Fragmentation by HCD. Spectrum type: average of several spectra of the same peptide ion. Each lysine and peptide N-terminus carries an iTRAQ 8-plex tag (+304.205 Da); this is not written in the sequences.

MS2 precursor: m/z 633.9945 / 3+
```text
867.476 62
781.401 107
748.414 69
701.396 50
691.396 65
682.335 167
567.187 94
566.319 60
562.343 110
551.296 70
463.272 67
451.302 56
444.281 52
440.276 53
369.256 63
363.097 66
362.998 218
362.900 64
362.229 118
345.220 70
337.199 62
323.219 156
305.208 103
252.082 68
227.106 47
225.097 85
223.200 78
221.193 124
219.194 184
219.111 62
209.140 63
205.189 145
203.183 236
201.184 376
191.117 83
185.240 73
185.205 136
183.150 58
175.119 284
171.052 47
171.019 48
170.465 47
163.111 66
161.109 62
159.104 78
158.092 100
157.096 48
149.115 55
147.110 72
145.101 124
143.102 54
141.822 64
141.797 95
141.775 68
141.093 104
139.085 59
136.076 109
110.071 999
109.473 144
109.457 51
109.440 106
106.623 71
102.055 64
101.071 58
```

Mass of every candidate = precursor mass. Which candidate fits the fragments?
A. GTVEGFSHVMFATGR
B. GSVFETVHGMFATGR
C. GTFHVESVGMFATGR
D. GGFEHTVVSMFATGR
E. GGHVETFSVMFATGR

Answer A: GTVEGFSHVMFATGR. Series b and y, matched ions: 9 for A, 4 for B, 5 for C, 5 for D and 5 for E.

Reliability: 0.99
Fragment ions: [(175.119, "y1"), (551.296, "y5"), (682.335, "y6"), (781.401, "y7"), (362.229, "b1"), (463.272, "b2"), (562.343, "b3"), (691.396, "b4"), (748.414, "b5"), (158.092, "y1-NH3"), (102.055, "Imm-E"), (110.071, "Imm-H"), (305.208, "tag ion")]